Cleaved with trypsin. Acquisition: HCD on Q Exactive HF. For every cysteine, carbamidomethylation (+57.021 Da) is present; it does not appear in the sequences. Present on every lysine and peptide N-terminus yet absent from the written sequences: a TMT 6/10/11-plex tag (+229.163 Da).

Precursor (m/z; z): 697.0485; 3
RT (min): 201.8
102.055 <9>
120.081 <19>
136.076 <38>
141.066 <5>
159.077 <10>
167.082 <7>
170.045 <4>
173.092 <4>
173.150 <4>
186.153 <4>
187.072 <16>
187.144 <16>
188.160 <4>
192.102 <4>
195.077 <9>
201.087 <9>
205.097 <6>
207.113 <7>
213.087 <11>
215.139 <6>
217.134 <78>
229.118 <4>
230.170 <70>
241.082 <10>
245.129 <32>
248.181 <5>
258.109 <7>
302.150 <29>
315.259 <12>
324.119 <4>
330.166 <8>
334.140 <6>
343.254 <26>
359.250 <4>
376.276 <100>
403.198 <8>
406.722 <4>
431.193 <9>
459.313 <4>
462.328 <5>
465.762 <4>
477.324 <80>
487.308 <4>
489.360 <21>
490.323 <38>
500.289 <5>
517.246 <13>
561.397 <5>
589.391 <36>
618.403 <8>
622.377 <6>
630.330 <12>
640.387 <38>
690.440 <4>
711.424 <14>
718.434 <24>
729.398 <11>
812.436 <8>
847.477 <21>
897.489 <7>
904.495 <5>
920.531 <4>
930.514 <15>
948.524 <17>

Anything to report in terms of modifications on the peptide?
No modification to report.

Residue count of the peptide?
Residues: 14.

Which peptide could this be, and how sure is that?
1) LFVEETPFGEAYTK | 99%

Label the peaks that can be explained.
[(376.276, "y1"), (477.324, "y2"), (640.387, "y3"), (711.424, "y4"), (897.489, "y6"), (343.254, "b1"), (490.323, "b2"), (589.391, "b3"), (718.434, "b4"), (847.477, "b5"), (948.524, "b6"), (359.250, "y1-NH3"), (459.313, "y2-H2O"), (622.377, "y3-H2O"), (930.514, "b6-H2O"), (315.259, "a1"), (462.328, "a2"), (561.397, "a3"), (690.440, "a4"), (920.531, "a6"), (159.077, "GE-CO internal"), (173.092, "EA-CO internal"), (187.072, "GE internal"), (201.087, "EA internal"), (205.097, "FG internal"), (217.134, "PF-CO internal"), (229.118, "VE internal"), (245.129, "PF internal"), (258.109, "GEA internal"), (302.150, "PFG internal"), (334.140, "FGE internal"), (403.198, "TPFG internal"), (431.193, "PFGE internal"), (102.055, "E immonium"), (120.081, "F immonium"), (136.076, "Y immonium"), (230.170, "tag ion")]